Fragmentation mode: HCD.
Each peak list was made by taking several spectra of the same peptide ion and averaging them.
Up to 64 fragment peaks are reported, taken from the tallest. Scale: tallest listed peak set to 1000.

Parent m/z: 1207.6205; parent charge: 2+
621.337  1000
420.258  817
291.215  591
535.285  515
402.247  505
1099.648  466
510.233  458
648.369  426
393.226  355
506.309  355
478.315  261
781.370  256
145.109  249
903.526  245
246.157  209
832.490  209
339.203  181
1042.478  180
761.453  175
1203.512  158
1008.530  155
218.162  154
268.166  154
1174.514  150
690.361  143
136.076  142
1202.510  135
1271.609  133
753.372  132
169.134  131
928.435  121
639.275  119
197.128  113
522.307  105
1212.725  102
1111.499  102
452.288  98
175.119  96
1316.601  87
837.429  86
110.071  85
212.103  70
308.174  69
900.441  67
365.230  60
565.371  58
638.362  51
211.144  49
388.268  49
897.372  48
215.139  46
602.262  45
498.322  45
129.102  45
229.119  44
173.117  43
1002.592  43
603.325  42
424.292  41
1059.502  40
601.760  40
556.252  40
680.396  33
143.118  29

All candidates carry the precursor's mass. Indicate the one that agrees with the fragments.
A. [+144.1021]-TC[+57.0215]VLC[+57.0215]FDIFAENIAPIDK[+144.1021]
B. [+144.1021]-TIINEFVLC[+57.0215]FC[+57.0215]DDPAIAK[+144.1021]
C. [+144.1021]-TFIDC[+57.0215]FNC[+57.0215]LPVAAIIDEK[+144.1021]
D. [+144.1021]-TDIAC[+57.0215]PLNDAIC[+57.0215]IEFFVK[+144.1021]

Choice C, [+144.1021]-TFIDC[+57.0215]FNC[+57.0215]LPVAAIIDEK[+144.1021]. Looking at matched b and y ions, we get 2 for A, 2 for B, 18 for C and 2 for D.

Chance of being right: 99%
Ions assigned: 291.215 is y(1), 420.258 is y(2), 535.285 is y(3), 648.369 is y(4), 761.453 is y(5), 832.490 is y(6), 903.526 is y(7), 1002.592 is y(8), 1099.648 is y(9), 1212.725 is y(10), 246.157 is b(1), 393.226 is b(2), 506.309 is b(3), 621.337 is b(4), 781.370 is b(5), 928.435 is b(6), 1042.478 is b(7), 1202.510 is b(8), 402.247 is y(2)-H2O, 603.325 is b(4)-H2O, 218.162 is a(1), 365.230 is a(2), 478.315 is a(3), 753.372 is a(5), 900.441 is a(6), 1174.514 is a(8), 169.134 is int(PV-CO), 197.128 is int(PV), 211.144 is int(LP), 229.119 is int(ID), 268.166 is int(PVA), 339.203 is int(PVAA), 452.288 is int(PVAAI), 565.371 is int(PVAAII), 145.109 is tag ion, 1203.512 is b(8) 13C